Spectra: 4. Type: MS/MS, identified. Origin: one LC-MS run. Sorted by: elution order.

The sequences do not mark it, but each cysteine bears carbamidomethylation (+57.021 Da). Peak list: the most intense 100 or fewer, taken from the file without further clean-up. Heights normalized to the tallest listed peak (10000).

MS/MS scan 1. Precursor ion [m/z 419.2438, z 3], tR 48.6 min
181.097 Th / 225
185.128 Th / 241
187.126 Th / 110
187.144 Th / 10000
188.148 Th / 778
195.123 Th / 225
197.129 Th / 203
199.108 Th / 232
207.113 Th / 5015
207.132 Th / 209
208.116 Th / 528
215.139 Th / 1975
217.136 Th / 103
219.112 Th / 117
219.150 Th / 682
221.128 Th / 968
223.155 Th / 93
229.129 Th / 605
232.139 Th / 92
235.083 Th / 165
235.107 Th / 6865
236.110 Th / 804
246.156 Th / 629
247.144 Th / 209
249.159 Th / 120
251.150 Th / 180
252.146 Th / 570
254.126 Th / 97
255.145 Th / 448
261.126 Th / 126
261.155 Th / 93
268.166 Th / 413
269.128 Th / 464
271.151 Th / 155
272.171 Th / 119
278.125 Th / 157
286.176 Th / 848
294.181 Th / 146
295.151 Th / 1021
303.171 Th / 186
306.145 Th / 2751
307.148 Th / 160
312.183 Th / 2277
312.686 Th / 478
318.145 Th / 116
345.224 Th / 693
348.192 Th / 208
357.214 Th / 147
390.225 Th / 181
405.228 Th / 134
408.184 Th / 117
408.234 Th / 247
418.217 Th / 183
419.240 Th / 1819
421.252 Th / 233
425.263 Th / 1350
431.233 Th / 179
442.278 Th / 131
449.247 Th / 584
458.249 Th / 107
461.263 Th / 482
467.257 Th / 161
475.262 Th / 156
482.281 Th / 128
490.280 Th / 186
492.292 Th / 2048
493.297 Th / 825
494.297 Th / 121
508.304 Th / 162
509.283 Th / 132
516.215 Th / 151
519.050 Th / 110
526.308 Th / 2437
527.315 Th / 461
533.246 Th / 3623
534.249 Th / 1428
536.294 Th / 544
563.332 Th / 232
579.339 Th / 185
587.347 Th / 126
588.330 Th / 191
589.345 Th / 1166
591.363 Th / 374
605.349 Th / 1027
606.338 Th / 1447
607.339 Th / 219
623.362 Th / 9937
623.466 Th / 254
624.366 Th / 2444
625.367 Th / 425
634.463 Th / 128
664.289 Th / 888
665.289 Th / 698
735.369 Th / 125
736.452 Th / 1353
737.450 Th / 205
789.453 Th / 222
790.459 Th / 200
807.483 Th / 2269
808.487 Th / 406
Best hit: TLAYALPTLHR [99%]
Precursor error: +0.9 ppm | Bond coverage: 7 of 10 | Residues the ladder does not order: T1-L2, L9-R11
Identified fragments:
- y3, 425.263
- y4, 526.308
- y5, 623.362
- y6, 736.452
- y7, 807.483
- b2, 215.139
- b3, 286.176
- y2-NH3, 295.151
- y3-NH3, 408.234
- y4-H2O, 508.304
- y4-NH3, 509.283
- y4-NH3^2, 255.145
- y5-H2O, 605.349
- y5-NH3, 606.338
- b2-H2O, 197.129
- b3-H2O, 268.166
- b4-H2O, 431.233
- a2, 187.144
- parent^3, 419.240
- int(PT-H2O), 181.097
- int(LA), 185.128
- int(PT), 199.108
- int(AY-CO), 207.113
- int(LH-CO), 223.155
- int(AY), 235.107
- int(LH), 251.150
- int(AYA), 306.145
- int(LAY), 348.192
- int(PTLH), 449.247
- a2 M+1, 188.148
- int(AY-CO) M+1, 208.116
- int(AY) M+1, 236.110
- int(AYA) M+1, 307.148
- y4 M+1, 527.315
- y5-NH3 M+1, 607.339
- y5 M+1, 624.366
- y5 M+2, 625.367
- y6 M+1, 737.450
- y7 M+1, 808.487
Another precursor seems to contribute: RNFDMVFVAR, charge 3, m/z 418.89; its peaks: y2 246.156, b2 271.151, y3 345.224, b3 418.217, y4 492.292, b4 533.246, y5 591.363, b5 664.289

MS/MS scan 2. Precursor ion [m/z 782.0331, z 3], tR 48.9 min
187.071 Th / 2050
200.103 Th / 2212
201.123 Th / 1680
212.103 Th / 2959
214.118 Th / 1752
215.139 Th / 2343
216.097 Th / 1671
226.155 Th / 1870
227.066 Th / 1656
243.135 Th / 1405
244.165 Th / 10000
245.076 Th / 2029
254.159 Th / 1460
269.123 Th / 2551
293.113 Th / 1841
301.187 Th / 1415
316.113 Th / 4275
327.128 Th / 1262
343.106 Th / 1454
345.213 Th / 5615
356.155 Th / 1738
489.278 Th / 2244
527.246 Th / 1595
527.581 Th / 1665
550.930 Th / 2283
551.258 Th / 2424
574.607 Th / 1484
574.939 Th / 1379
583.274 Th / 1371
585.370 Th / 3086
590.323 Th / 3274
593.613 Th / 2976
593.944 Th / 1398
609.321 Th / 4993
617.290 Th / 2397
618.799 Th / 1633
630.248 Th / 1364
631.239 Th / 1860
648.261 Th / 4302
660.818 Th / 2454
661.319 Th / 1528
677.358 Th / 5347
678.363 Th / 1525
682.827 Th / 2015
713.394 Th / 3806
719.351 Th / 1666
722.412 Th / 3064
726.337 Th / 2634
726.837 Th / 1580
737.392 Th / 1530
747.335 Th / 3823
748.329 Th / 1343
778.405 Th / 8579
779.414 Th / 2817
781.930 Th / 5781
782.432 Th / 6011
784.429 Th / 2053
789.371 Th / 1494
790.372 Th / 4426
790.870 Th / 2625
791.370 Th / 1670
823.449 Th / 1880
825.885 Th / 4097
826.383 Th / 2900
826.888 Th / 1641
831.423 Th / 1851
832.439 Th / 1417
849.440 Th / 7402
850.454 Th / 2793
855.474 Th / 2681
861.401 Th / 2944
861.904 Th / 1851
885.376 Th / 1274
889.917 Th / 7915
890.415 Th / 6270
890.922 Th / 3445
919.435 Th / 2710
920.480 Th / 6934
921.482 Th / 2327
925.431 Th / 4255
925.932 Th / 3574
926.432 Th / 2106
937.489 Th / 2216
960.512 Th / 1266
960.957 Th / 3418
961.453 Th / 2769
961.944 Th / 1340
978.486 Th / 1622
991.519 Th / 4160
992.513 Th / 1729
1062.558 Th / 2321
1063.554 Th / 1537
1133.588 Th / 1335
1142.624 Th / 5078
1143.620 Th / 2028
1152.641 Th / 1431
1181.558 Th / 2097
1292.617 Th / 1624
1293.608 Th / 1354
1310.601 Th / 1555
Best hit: SSPNGSYEVIEDENTLTYTPK [99%]
Precursor error: +0.9 ppm | Bond coverage: 8 of 20 | Residues the ladder does not order: S1-I10, D12-E13, T17-Y18, P20-K21
Identified fragments:
- y2, 244.165
- y3, 345.213
- y5, 609.321
- y6, 722.412
- y7, 823.449
- y8, 937.489
- y10, 1181.558
- y11, 1310.601
- y2-H2O, 226.155
- y8-NH3, 920.480
- y11-H2O, 1292.617
- y8-NH3 M+1, 921.482

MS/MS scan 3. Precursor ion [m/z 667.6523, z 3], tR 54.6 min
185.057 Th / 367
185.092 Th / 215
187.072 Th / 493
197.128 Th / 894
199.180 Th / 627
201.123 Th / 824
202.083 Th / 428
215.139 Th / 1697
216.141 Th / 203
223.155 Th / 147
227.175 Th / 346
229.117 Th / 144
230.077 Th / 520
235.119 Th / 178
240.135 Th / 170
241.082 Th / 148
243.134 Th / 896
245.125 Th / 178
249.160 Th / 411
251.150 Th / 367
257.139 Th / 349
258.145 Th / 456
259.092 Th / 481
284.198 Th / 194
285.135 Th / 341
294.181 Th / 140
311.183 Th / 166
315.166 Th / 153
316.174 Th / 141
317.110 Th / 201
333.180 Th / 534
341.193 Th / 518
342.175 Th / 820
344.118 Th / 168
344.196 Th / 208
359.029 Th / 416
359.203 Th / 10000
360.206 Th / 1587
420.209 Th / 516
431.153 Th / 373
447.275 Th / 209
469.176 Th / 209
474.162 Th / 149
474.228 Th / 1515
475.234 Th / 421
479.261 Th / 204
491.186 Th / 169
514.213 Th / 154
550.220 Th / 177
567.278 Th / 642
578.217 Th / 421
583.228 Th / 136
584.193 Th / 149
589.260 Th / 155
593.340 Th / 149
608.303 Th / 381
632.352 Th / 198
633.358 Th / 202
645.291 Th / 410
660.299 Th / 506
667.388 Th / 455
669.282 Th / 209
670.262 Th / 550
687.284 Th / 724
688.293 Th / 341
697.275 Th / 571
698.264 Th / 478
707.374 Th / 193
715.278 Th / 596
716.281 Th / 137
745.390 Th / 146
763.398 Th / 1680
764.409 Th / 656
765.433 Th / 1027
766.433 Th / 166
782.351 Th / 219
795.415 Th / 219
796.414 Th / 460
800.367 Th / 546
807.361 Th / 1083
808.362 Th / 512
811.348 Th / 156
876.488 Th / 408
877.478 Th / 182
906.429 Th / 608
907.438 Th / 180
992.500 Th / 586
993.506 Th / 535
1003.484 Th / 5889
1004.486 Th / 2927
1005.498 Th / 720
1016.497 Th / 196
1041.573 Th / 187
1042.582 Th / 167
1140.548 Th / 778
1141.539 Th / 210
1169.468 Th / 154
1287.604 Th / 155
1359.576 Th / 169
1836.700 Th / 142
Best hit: GLLSNDNFHPVFADDPSR [99%]
Precursor error: -1.9 ppm | Bond coverage: 10 of 17 | Residues the ladder does not order: G1-L3, S4-N7, P16-R18
Identified fragments:
- y3, 359.203
- y4, 474.228
- y5, 589.260
- y6, 660.299
- y7, 807.361
- y8, 906.429
- y9, 1003.484
- y10, 1140.548
- y11, 1287.604
- b3, 284.198
- y2-NH3, 245.125
- y3-H2O, 341.193
- y3-NH3, 342.175
- int(PS), 185.092
- int(AD), 187.072
- int(PV), 197.128
- int(LL-CO), 199.180
- int(LS), 201.123
- int(SN), 202.083
- int(LL), 227.175
- int(ND), 230.077
- int(HP), 235.119
- int(FH-CO), 257.139
- int(FH), 285.135
- int(LSN), 315.166
- int(SND), 317.110
- int(NDN), 344.118
- int(PVF), 344.196
- int(SNDN), 431.153
- int(NDNF), 491.186
- int(PVFADD), 645.291
- y3 M+1, 360.206
- y4 M+1, 475.234
- y7 M+1, 808.362
- y8 M+1, 907.438
- y9 M+1, 1004.486
- y9 M+2, 1005.498

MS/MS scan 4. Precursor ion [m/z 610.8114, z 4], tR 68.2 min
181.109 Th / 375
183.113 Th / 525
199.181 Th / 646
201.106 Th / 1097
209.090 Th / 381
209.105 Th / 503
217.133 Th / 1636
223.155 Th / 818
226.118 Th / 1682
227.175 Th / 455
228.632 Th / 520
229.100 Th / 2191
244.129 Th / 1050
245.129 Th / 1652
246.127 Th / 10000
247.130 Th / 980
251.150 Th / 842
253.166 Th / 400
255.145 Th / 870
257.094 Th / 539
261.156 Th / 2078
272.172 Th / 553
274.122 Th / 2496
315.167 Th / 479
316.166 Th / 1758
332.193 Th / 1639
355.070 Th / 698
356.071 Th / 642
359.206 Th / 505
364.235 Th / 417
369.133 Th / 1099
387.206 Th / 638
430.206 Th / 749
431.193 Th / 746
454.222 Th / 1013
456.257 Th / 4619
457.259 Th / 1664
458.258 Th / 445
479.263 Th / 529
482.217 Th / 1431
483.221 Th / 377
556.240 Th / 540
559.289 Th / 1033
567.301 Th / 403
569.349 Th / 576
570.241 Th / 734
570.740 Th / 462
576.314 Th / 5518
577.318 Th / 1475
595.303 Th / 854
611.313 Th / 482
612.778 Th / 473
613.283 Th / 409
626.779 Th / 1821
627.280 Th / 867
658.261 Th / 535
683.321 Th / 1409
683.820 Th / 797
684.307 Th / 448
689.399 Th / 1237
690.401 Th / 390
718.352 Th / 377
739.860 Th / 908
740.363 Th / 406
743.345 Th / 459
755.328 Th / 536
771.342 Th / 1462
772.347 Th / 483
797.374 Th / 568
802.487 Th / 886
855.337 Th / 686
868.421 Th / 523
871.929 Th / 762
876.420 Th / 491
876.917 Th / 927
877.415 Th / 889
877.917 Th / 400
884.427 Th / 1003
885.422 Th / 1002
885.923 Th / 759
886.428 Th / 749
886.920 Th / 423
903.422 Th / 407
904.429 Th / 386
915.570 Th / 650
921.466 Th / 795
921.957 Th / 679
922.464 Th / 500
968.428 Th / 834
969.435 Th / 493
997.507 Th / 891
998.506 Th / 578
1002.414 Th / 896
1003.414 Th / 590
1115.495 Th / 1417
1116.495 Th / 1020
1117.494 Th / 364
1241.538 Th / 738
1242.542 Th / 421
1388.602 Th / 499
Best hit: CLICAHISDGNFHLIIPFANK [99%]
Precursor error: -1.1 ppm | Bond coverage: 13 of 20 | Residues the ladder does not order: C1-L2, C4-H6, S8-N11, N20-K21
Identified fragments:
- y2, 261.156
- y3, 332.193
- y4, 479.263
- y5, 576.314
- y6, 689.399
- y7, 802.487
- y8, 915.570
- b2, 274.122
- b3, 387.206
- b6, 755.328
- b7, 868.421
- b11, 1241.538
- b12, 1388.602
- b15^2, 876.420
- y2-NH3, 244.129
- y3-NH3, 315.167
- y5-NH3, 559.289
- a2, 246.127
- a3, 359.206
- int(PFA), 316.166
- int(HLI), 364.235
- int(CAH), 369.133
- int(PFAN), 430.206
- int(ICAH), 482.217
- a2 M+1, 247.130
- int(ICAH) M+1, 483.221
- y5 M+1, 577.318
- y6 M+1, 690.401
- b15^2 M+1, 876.917
- b15^2 M+2, 877.415
- b15^2 M+3, 877.917
- b11 M+1, 1242.542

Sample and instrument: Biological source: Leishmania mexicana MHOM/GT/2001/U1103. Conditions of this sample: strain: MHOM/GT/2001/U1103 Cas9 T7; material: flagellar skeletons (axonemes) of promastigotes; genotype: parental (Cas9 T7); extract: detergent- and salt-insoluble flagellar skeleton fraction. For digestion, trypsin was used. Note that the data were acquired on Q Exactive with HCD fragmentation.